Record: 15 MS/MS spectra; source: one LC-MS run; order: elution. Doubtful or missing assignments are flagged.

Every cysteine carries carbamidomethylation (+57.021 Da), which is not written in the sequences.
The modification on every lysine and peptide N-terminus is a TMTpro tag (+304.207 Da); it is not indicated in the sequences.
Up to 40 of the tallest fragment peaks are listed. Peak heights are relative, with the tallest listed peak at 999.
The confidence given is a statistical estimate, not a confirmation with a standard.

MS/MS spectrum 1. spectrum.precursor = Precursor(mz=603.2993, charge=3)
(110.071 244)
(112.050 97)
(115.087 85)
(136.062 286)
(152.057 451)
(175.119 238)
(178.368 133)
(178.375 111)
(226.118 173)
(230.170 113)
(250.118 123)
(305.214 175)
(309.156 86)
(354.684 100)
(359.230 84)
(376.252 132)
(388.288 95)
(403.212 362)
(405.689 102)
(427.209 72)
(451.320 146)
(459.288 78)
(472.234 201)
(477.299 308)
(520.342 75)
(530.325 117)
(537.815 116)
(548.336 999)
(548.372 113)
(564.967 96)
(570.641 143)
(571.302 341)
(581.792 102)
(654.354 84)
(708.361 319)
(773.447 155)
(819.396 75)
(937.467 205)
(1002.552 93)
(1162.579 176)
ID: ATAPQTQHVS(ph)PMR
Assignment confidence: near certain
Next best: none
Monoisotopic mass: 1806.8773 Da
Peak labels: 110.071 = H immonium, 175.119 = y1, 226.118 = internal-PQ, 305.214 = cleaved tag, 354.684 = y6-H3PO4^2+, 376.252 = b1, 403.212 = y3, 459.288 = b2-H2O, 472.234 = y4-H3PO4, 477.299 = b2, 520.342 = a3, 530.325 = b3-H2O, 548.336 = b3, 570.641 = precursor-H3PO4^3+, 571.302 = y5-H3PO4, 581.792 = y10-H3PO4^2+, 654.354 = b10-H3PO4^2+, 708.361 = y6-H3PO4, 773.447 = b5, 937.467 = y8-H3PO4, 1002.552 = b7, 1162.579 = y10-H3PO4

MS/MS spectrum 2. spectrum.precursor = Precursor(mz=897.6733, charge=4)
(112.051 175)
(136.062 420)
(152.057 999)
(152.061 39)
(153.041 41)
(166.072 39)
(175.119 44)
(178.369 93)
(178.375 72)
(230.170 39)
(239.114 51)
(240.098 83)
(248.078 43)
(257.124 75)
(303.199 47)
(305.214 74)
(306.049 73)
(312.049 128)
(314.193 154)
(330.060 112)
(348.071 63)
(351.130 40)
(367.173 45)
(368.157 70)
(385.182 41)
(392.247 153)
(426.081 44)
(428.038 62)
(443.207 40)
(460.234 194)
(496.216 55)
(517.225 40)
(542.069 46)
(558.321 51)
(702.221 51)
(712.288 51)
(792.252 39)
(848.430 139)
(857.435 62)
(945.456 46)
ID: SPS(ph)PPQQQQQQQQQQQQQQQQQTPGMR
Assignment confidence: toss-up
Next best: none
Peak labels: 175.119 = y1, 305.214 = cleaved tag, 392.247 = b1, 443.207 = y4-NH3, 460.234 = y4, 558.321 = b3-H3PO4, 945.456 = y8

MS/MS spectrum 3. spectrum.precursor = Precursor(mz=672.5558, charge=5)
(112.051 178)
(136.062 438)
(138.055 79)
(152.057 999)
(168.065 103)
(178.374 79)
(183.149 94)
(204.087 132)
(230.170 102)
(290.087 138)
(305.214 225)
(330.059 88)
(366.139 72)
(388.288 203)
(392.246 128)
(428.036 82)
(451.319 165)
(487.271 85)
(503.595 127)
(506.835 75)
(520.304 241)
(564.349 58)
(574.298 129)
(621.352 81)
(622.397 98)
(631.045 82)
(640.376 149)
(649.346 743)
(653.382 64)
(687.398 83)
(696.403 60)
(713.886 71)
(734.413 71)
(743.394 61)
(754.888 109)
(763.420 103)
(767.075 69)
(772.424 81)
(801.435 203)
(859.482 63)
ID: SQEPISNDQKVS(ph)DDDKEK
Assignment confidence: very likely
Next best: SQEPIS(ph)NDQKVSDDDKEK - long shot
Too few site-determining ions to place the modification firmly.
Monoisotopic mass: 3357.7447 Da
Peak labels, taking the likeliest candidate: 305.214 = cleaved tag, 392.246 = b1, 451.319 = y1, 506.835 = y3^2+, 520.304 = b2, 564.349 = y4^2+, 621.352 = a3, 649.346 = b3, 713.886 = y7-H3PO4^2+, 763.420 = y8-H3PO4^2+, 767.075 = y11^3+, 859.482 = b5

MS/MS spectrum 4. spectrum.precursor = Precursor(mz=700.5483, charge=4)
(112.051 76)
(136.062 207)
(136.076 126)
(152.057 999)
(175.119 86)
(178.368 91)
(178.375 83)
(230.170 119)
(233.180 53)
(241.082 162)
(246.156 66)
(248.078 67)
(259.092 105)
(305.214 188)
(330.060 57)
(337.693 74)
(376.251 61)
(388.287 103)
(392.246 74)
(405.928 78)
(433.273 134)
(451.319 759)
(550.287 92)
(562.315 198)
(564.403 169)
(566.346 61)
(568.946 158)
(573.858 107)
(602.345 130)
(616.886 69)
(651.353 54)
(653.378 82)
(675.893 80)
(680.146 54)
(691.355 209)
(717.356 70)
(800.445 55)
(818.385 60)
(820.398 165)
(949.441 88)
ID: GAEEEEEEEDDDS(ph)EEEIK
Assignment confidence: very likely
Next best: none
Monoisotopic mass: 2798.1676 Da | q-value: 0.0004
Peak labels: 305.214 = cleaved tag, 433.273 = b2, 451.319 = y1, 562.315 = b3, 564.403 = y2, 691.355 = b4, 820.398 = b5, 949.441 = b6

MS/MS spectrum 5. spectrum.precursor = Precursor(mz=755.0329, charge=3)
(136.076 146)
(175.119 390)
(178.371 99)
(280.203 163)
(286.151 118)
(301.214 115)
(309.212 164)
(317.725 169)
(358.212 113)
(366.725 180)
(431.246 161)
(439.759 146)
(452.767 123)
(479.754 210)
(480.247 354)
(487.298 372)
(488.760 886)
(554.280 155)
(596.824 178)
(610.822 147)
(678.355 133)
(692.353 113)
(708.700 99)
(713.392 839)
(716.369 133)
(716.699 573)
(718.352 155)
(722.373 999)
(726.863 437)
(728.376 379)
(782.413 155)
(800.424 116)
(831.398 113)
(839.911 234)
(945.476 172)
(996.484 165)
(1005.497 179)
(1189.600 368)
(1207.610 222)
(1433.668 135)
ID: RRDEDMLYS(ph)PELAQR
Assignment confidence: near certain
Next best: none
Monoisotopic mass: 2262.0789 Da | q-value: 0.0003
Peak labels: 136.076 = Y immonium, 175.119 = y1, 286.151 = y2-NH3, 309.212 = b2^2+, 358.212 = b3-NH3^2+, 366.725 = b3^2+, 431.246 = b4^2+, 479.754 = b5-H2O^2+, 480.247 = b5-NH3^2+, 487.298 = y4, 488.760 = b5^2+, 554.280 = b6^2+, 610.822 = b7^2+, 692.353 = b8^2+, 713.392 = y6, 722.373 = precursor-H3PO4^3+, 726.863 = b9-H3PO4^2+, 782.413 = y7-H3PO4, 839.911 = b11-H3PO4^2+, 945.476 = y8-H3PO4, 1189.600 = y10-H3PO4, 1433.668 = y12-H3PO4

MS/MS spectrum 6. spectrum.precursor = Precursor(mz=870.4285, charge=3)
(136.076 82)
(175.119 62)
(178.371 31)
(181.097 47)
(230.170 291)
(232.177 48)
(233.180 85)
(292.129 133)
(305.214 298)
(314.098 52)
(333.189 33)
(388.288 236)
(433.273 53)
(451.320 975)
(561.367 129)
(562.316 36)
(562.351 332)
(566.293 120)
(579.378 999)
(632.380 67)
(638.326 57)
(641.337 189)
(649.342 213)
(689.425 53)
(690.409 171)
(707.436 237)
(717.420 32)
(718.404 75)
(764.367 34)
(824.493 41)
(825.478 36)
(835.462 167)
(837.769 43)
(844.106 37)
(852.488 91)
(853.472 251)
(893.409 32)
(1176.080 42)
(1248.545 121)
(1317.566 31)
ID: QESLKS(ph)PEEEDQQAFR
Assignment confidence: likely
Next best: QES(ph)LKSPEEEDQQAFR - long shot
Too few site-determining ions to place the modification firmly.
Peak labels, taking the likeliest candidate: 175.119 = y1, 305.214 = cleaved tag, 433.273 = b1, 562.316 = b2, 632.380 = b6-H3PO4^2+, 649.342 = b3, 764.367 = y6, 837.769 = precursor-H3PO4^3+, 893.409 = y7, 1248.545 = y10, 1317.566 = y11-H3PO4

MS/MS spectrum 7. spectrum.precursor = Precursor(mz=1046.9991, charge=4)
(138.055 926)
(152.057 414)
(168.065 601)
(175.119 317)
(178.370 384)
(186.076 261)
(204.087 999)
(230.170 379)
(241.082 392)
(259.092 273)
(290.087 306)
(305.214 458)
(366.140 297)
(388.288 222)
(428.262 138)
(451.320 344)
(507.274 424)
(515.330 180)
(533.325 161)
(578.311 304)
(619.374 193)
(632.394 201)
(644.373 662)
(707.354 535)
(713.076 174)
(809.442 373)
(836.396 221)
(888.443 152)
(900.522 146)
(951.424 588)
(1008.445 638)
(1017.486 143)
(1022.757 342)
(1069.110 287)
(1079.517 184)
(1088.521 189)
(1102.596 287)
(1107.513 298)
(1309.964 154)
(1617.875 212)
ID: SDAEEDGVTGS(ph)QDEEDSKPKAEEDEILNR
Assignment confidence: likely
Next best: SDAEEDGVT(ph)GSQDEEDSKPKAEEDEILNR - long shot
Too few site-determining ions to place the modification firmly.
Peak labels, taking the likeliest candidate: 175.119 = y1, 241.082 = internal-EE-H2O, 259.092 = internal-EE, 305.214 = cleaved tag, 507.274 = b2, 515.330 = y4, 578.311 = b3, 644.373 = y5, 707.354 = b4, 713.076 = y13^3+, 809.442 = y11^2+, 836.396 = b5, 888.443 = y7, 951.424 = b6, 1008.445 = b7, 1017.486 = y8, 1069.110 = y13^2+, 1079.517 = a8, 1088.521 = y9, 1107.513 = b8, 1617.875 = y11

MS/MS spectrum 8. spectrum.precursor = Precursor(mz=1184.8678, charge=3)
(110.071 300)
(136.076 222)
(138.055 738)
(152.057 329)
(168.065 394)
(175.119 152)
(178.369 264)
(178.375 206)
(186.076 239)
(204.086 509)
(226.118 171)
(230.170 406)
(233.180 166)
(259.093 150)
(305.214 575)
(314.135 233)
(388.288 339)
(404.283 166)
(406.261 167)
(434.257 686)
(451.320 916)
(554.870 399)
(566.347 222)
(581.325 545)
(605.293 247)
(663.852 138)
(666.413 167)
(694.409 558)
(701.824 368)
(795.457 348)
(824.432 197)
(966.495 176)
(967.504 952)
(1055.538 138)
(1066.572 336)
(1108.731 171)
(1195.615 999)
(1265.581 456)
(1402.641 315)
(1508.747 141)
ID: EFITGDVEPTDAESAWHS(ph)ENEEEDK
Assignment confidence: near certain
Next best: none
Monoisotopic mass: 3551.5750 Da
Peak labels: 110.071 = H immonium, 259.093 = internal-EE, 305.214 = cleaved tag, 314.135 = internal-PTD, 406.261 = a1, 434.257 = b1, 451.320 = y1, 566.347 = y2, 581.325 = b2, 666.413 = a3, 694.409 = b3, 701.824 = y9-H3PO4^2+, 795.457 = b4, 824.432 = y4, 967.504 = b6, 1066.572 = b7, 1195.615 = b8, 1265.581 = y8-H3PO4, 1402.641 = y9-H3PO4, 1508.747 = b11

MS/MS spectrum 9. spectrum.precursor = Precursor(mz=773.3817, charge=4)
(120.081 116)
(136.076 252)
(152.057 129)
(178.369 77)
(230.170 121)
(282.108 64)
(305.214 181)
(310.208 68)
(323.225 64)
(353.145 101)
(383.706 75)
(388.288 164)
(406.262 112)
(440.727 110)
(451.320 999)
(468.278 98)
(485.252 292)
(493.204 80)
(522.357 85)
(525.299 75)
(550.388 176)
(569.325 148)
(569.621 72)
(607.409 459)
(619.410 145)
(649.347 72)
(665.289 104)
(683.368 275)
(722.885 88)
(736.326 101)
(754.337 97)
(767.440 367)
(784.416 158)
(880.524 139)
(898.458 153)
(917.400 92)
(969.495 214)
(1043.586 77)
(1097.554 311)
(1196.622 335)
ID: TYNTNAQVPDS(ph)AGTATAYLCGVK
Assignment confidence: toss-up
Next best: TYNTNAQVPDSAGT(ph)ATAYLCGVK - long shot; TYNTNAQVPDSAGTAT(ph)AYLCGVK - long shot
Too few site-determining ions to place the modification firmly.
Peak labels, taking the likeliest candidate: 136.076 = Y immonium, 305.214 = cleaved tag, 406.262 = b1, 451.320 = y1, 493.204 = internal-YNTN, 550.388 = y2, 569.325 = b2, 607.409 = y3, 683.368 = b3, 767.440 = y4, 784.416 = b4, 880.524 = y5, 898.458 = b5, 969.495 = b6, 1043.586 = y6, 1097.554 = b7, 1196.622 = b8

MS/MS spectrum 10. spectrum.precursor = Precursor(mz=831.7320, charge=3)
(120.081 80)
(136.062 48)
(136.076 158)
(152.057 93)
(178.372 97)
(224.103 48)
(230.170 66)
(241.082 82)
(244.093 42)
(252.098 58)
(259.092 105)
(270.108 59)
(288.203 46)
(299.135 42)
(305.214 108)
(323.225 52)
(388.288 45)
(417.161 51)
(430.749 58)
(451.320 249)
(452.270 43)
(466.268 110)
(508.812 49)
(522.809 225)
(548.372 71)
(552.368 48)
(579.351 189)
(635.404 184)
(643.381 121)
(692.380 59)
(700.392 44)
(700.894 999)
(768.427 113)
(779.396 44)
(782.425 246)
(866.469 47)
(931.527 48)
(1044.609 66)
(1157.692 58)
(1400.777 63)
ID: RAEAQALLQDYVS(ph)TQSAEE
Assignment confidence: likely
Next best: RAEAQALLQDYVSTQS(ph)AEE - long shot
Too few site-determining ions to place the modification firmly.
Peak labels, taking the likeliest candidate: 136.076 = Y immonium, 244.093 = internal-QD, 259.092 = y2-H2O, 305.214 = cleaved tag, 417.161 = y4-H2O, 430.749 = b5^2+, 466.268 = b6^2+, 522.809 = b7^2+, 579.351 = b8^2+, 643.381 = b9^2+, 692.380 = b10-NH3^2+, 700.894 = b10^2+, 782.425 = b11^2+, 866.469 = b13-H3PO4^2+, 931.527 = b6, 1044.609 = b7, 1157.692 = b8, 1400.777 = b10

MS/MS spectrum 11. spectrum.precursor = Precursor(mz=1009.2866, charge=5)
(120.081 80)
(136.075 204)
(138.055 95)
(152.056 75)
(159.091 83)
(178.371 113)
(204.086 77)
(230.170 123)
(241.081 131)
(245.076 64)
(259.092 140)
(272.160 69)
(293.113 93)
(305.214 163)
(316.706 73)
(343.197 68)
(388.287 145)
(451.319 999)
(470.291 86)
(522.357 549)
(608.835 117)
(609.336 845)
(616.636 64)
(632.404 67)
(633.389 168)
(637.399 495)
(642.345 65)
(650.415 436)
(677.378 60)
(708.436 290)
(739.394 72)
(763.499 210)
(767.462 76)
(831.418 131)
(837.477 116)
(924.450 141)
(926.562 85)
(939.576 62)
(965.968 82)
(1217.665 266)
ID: SKDYDPYS(ph)DGETCSQGSEDNFDKELQQYIQAK
Assignment confidence: very likely
Next best: none
Monoisotopic mass: 5041.3959 Da | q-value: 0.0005
Peak labels: 120.081 = F immonium, 136.075 = Y immonium, 245.076 = internal-ED, 305.214 = cleaved tag, 451.319 = y1, 470.291 = b3^2+, 522.357 = y2, 609.336 = b5^2+, 632.404 = y3-H2O, 633.389 = y3-NH3, 650.415 = y3, 677.378 = internal-DKE, 739.394 = b7^2+, 763.499 = y4, 831.418 = b9-H3PO4^2+, 924.450 = b11-H3PO4^2+, 926.562 = y5, 939.576 = b3, 1217.665 = b5

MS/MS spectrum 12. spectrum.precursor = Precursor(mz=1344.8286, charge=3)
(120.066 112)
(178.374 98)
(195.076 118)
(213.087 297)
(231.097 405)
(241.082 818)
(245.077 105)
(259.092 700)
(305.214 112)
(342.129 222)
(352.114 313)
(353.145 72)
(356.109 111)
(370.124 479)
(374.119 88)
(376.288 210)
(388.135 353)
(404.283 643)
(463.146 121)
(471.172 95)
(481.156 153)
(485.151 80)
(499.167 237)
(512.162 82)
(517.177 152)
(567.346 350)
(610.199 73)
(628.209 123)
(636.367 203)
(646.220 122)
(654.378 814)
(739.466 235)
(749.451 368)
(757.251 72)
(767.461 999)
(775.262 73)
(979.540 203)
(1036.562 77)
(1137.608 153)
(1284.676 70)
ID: VYSLPDGTFS(ph)S(ph)EEDEEDEEEEEEEEEEEET
Assignment confidence: toss-up
Next best: VYSLPDGTFSS(ph)EEDEEDEEEEEEEEEEEET(ph) - long shot; VYSLPDGTFS(ph)SEEDEEDEEEEEEEEEEEET(ph) - long shot
Too few site-determining ions to place the modification firmly.
Peak labels, taking the likeliest candidate: 120.066 = y1, 213.087 = internal-PD, 231.097 = y2-H2O, 241.082 = internal-EE-H2O, 245.077 = internal-ED, 259.092 = internal-EE, 305.214 = cleaved tag, 356.109 = internal-EED-H2O, 370.124 = internal-EEE-H2O, 374.119 = internal-EED, 376.288 = a1, 388.135 = internal-EEE, 404.283 = b1, 517.177 = internal-EEEE, 567.346 = b2, 636.367 = b3-H2O, 654.378 = b3, 739.466 = a4, 749.451 = b4-H2O, 767.461 = b4, 979.540 = b6, 1036.562 = b7, 1137.608 = b8, 1284.676 = b9

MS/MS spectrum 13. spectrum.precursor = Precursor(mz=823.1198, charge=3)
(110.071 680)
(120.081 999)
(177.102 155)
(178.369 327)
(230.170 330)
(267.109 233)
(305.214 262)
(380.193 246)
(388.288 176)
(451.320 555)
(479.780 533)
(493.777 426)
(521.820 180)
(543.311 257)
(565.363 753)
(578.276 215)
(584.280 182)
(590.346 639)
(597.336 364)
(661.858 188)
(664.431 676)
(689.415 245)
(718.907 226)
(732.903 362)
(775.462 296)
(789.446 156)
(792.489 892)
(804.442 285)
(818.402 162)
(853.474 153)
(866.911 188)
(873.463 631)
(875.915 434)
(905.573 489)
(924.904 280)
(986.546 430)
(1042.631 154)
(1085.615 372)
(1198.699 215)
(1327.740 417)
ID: GLDVDS(ph)LVIEHIQVNK
Assignment confidence: near certain
Next best: none
Monoisotopic mass: 2466.3380 Da | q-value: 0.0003
Peak labels: 110.071 = H immonium, 267.109 = internal-EH, 305.214 = cleaved tag, 380.193 = internal-IEH, 451.320 = y1, 521.820 = y6^2+, 565.363 = y2, 590.346 = b3, 664.431 = y3, 689.415 = b4, 732.903 = b11-H3PO4^2+, 775.462 = y4-NH3, 789.446 = b12-H3PO4^2+, 792.489 = y4, 804.442 = b5, 853.474 = b13-H3PO4^2+, 873.463 = b6-H3PO4, 905.573 = y5, 986.546 = b7-H3PO4, 1042.631 = y6, 1085.615 = b8-H3PO4, 1198.699 = b9-H3PO4, 1327.740 = b10-H3PO4

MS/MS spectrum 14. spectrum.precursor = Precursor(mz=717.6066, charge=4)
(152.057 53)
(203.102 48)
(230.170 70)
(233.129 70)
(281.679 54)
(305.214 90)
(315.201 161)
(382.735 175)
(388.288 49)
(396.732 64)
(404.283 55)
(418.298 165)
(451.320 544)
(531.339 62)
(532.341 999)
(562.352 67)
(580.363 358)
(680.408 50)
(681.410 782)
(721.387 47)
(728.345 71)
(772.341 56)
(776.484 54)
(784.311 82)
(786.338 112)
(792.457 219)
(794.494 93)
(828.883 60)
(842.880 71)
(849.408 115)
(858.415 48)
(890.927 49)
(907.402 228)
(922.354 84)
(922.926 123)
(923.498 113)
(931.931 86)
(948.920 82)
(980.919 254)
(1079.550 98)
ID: INPYMSS(ph)PCHIEM(ox)ILTEK
Assignment confidence: likely
Next best: INPYMS(ph)SPCHIEM(ox)ILTEK - long shot
Too few site-determining ions to place the modification firmly.
Peak labels, taking the likeliest candidate: 281.679 = y2-H2O^2+, 305.214 = cleaved tag, 418.298 = b1, 451.320 = y1, 532.341 = b2, 562.352 = y2-H2O, 580.363 = y2, 681.410 = y3, 776.484 = y4-H2O, 784.311 = internal-PCHIEM(ox), 786.338 = b10^2+, 792.457 = b4, 794.494 = y4, 842.880 = b11^2+, 858.415 = b12-H3PO4^2+, 907.402 = b12^2+, 923.498 = b5, 931.931 = b13-H3PO4^2+, 980.919 = b13^2+, 1079.550 = b7-H3PO4

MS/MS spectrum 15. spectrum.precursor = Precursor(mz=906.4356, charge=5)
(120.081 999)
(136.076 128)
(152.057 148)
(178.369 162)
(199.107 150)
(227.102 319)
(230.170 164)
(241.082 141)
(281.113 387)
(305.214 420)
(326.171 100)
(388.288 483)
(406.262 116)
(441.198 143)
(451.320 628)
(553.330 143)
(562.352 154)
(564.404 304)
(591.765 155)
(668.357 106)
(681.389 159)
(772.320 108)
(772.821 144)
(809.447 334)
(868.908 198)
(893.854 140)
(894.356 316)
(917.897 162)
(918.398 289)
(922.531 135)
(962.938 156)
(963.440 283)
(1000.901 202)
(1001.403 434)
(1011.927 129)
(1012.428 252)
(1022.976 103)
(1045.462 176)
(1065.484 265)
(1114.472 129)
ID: TFQQIQEEEDDDYPGSYS(ph)PQDPSAGPLLTEELIK
Assignment confidence: long shot
Next best: TFQQIQEEEDDDYPGSYSPQDPSAGPLLT(ph)EELIK - long shot; TFQQIQEEEDDDY(ph)PGSYSPQDPSAGPLLTEELIK - long shot; TFQQIQEEEDDDYPGS(ph)YSPQDPSAGPLLTEELIK - long shot
Too few site-determining ions to place the modification firmly.
Peak labels, taking the likeliest candidate: 120.081 = F immonium, 136.076 = Y immonium, 305.214 = cleaved tag, 406.262 = b1, 451.320 = y1, 553.330 = b2, 564.404 = y2, 681.389 = b3, 809.447 = b4, 922.531 = b5

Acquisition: The biological material was derived from Mus musculus. Mouse pancreas tissue from a KRAS G12D PanIN model was analysed to study the role of BCKDK and BCKDH complex loss in pancreatic neoplasia. Phosphopeptides were enriched and quantified with TMT 16-plex labelling. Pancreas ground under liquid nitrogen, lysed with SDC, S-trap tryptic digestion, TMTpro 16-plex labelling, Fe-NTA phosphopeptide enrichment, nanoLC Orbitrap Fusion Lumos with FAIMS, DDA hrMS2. The sample: material: pancreas tissue; extract: phosphopeptide enrichment (Fe-NTA). enzyme=trypsin. Setup: Orbitrap Fusion Lumos, HCD.